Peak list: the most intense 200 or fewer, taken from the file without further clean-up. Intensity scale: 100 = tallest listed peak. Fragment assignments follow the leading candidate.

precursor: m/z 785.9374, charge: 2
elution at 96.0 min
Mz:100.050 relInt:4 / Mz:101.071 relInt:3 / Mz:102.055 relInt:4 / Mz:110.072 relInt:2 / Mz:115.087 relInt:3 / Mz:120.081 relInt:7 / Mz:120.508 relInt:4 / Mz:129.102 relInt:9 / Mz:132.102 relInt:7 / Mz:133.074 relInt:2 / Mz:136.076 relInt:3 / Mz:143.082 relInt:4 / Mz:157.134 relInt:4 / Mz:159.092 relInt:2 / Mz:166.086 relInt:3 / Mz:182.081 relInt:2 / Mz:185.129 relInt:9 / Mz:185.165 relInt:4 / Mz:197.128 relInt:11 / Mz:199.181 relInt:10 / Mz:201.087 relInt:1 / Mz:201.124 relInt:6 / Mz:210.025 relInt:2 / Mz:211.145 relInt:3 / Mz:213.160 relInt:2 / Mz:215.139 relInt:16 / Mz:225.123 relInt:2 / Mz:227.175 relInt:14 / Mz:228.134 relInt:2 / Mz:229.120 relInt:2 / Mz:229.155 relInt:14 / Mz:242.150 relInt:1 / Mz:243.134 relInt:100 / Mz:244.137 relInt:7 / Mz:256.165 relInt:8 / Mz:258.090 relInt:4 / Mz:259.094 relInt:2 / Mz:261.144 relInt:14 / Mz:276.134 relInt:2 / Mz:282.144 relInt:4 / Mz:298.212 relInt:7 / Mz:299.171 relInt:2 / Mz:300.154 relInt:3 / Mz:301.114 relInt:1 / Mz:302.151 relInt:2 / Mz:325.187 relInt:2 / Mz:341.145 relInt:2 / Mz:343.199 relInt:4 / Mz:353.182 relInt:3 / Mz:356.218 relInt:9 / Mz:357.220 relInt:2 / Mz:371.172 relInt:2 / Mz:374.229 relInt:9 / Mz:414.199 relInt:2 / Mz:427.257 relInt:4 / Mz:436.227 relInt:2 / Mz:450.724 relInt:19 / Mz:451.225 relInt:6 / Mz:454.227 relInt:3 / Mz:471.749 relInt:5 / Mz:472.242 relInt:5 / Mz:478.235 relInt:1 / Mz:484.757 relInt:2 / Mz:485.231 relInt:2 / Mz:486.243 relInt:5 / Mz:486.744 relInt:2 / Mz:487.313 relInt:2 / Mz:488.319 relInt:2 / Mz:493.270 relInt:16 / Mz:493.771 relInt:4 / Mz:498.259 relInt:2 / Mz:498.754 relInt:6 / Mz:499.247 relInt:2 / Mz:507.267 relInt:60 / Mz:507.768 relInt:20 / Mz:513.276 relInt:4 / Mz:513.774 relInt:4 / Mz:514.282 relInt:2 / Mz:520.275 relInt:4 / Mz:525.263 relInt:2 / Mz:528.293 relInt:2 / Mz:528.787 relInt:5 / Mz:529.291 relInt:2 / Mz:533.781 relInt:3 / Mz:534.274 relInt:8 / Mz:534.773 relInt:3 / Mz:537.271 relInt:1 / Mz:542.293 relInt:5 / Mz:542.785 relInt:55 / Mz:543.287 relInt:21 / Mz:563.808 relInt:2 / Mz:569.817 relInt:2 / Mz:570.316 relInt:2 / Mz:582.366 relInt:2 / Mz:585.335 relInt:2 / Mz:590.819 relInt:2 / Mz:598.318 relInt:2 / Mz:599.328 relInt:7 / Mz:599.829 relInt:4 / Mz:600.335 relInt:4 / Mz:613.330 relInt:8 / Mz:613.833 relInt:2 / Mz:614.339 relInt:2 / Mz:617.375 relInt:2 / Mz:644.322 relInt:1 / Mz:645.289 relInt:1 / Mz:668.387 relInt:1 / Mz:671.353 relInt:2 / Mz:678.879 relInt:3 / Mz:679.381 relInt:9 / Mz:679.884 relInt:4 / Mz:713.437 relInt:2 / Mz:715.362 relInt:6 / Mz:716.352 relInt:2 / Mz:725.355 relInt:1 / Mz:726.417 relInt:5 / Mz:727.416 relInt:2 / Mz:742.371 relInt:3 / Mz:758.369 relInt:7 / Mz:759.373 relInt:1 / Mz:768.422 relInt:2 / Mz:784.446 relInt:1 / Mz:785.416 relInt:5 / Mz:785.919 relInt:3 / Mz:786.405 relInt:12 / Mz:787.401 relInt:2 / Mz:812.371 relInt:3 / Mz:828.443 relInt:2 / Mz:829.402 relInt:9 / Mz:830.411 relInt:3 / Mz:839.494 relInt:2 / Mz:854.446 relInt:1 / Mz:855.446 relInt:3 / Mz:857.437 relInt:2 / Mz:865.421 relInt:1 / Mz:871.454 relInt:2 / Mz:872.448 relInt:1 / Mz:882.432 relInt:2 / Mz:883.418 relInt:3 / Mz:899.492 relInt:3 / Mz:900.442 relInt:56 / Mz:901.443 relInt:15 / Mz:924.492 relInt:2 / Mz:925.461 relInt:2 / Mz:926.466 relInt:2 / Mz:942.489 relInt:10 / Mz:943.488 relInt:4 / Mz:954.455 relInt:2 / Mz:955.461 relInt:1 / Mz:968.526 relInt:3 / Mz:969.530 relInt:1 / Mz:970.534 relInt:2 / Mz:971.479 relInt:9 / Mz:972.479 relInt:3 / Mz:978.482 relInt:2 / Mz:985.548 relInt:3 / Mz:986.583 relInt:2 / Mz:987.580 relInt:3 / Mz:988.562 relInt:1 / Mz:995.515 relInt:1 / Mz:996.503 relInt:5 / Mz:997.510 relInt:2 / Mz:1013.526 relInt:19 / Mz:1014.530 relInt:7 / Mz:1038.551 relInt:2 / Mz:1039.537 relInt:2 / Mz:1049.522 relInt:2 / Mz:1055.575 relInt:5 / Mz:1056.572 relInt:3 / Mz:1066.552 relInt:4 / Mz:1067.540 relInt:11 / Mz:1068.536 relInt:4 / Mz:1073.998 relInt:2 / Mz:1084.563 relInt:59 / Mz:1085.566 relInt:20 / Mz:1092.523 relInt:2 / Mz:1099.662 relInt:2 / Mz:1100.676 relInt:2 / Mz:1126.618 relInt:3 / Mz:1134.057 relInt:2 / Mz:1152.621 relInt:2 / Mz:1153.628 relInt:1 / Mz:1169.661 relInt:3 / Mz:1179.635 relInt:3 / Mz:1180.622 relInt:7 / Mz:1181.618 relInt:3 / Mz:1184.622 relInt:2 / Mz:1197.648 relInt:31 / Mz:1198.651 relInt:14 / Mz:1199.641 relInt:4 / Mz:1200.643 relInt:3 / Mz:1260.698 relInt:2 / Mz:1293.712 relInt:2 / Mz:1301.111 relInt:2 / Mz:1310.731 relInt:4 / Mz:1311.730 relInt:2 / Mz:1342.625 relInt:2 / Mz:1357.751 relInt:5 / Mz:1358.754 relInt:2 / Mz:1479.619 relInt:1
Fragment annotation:
ion	m/z
imm(E)	102.055
a2	115.087
y1	132.102
b2	143.082
AI-CO internal	157.134
AI internal	185.129
LL-CO internal	199.181
IS internal	201.124
LL internal	227.175
NI internal	228.134
y2-H2O	243.134
y2-H2O isotope	244.137
b3	256.165
y2	261.144
IAL internal	298.212
ANI internal	299.171
DAN internal	301.114
b4-H2O	325.187
b4	343.199
y3-H2O	356.218
y3-H2O isotope	357.220
y3	374.229
DANI internal	414.199
ALLE internal	427.257
b9^2	450.724
b9^2 isotope	451.225
b5-H2O	454.227
b5	472.242
y4	487.313
b10-H2O^2	498.259
b10-NH3^2	498.754
b10^2	507.267
b10^2 isotope	507.768
b11-H2O^2	533.781
b11-NH3^2	534.274
b11-NH3^2 isotope	534.773
b11^2	542.785
b11^2 isotope	543.287
b12-NH3^2	590.819
b12^2	599.328
b12^2 isotope	599.829
b12^2 2nd isotope	600.335
b7	715.362
y8-NH3	839.494
a9	872.448
b9-H2O	882.432
b9-NH3	883.418
b9	900.442
b9 isotope	901.443
b10-H2O	995.515
b10-NH3	996.503
b10-NH3 isotope	997.510
b10	1013.526
b10 isotope	1014.530
a11	1056.572
b11-H2O	1066.552
b11-NH3	1067.540
b11-NH3 isotope	1068.536
b11	1084.563
b11 isotope	1085.566
b12-H2O	1179.635
b12-NH3	1180.622
b12-NH3 isotope	1181.618
b12	1197.648
b12 isotope	1198.651
b13-NH3	1293.712
b13	1310.731
b13 isotope	1311.730
Top candidate: AAISEKDANIALLEL
Certainty: 98%
Chemical formula: C69H119N17O24
Calculated monoisotopic mass: 1569.8614 Da
Mass error: -0.7 ppm
Matched intensity: 64%
Bond coverage: 11 of 14
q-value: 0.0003
Measured neutral mass: 1569.860 Da
Residues the ladder does not order: K6-D7, A8-N9

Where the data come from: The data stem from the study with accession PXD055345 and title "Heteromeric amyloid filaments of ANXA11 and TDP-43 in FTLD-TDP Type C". Sample from Homo sapiens. Recorded for this sample: material: prefrontal cortex, sarkosyl-insoluble filament extract; clinical group: FTLD-TDP type C; extract: sarkosyl-insoluble, chymotrypsin digest; fraction: 3. The sample was digested using chymotrypsin. Fragmentation by HCD; spectra measured on Q Exactive Plus.